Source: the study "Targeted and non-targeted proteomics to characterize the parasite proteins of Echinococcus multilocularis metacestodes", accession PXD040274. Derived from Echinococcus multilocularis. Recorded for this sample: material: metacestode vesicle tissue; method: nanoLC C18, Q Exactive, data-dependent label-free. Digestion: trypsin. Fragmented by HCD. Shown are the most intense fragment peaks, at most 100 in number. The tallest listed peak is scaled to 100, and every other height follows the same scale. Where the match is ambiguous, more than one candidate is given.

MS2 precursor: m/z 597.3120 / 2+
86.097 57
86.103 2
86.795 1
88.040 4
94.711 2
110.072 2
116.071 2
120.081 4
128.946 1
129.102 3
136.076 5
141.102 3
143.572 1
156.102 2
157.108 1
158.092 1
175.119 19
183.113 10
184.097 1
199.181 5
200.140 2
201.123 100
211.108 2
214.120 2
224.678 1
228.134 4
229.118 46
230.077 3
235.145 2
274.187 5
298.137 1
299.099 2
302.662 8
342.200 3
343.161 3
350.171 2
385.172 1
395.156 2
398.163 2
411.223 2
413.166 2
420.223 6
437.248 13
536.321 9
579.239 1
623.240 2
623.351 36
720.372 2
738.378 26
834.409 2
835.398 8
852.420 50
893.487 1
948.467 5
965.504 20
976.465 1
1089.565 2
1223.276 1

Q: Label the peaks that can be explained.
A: 175.119 (y1); 274.187 (y2); 437.248 (y3); 536.321 (y4); 623.351 (y5); 738.378 (y6); 852.420 (y7); 965.504 (y8); 229.118 (b2); 342.200 (b3); 157.108 (y1-H2O); 158.092 (y1-NH3); 420.223 (y3-NH3); 720.372 (y6-H2O); 834.409 (y7-H2O); 835.398 (y7-NH3); 211.108 (b2-H2O); 88.040 (a1); 201.123 (a2); 200.140 (int. LN-CO); 228.134 (int. LN); 230.077 (int. ND); 343.161 (int. LND); 350.171 (int. SVY); 86.097 (imm L/I); 136.076 (imm Y)

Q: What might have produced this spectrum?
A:
1. DLLNDSVYVR - 0.99

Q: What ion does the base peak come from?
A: The ion a2 gives the peak at m/z 201.123; it corresponds to the first 2 residues (DL), charge 1+, minus CO.

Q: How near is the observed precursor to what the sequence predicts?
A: m/z (calc) = 597.3117; error = +0.5 ppm.

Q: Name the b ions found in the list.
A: b2 and b3.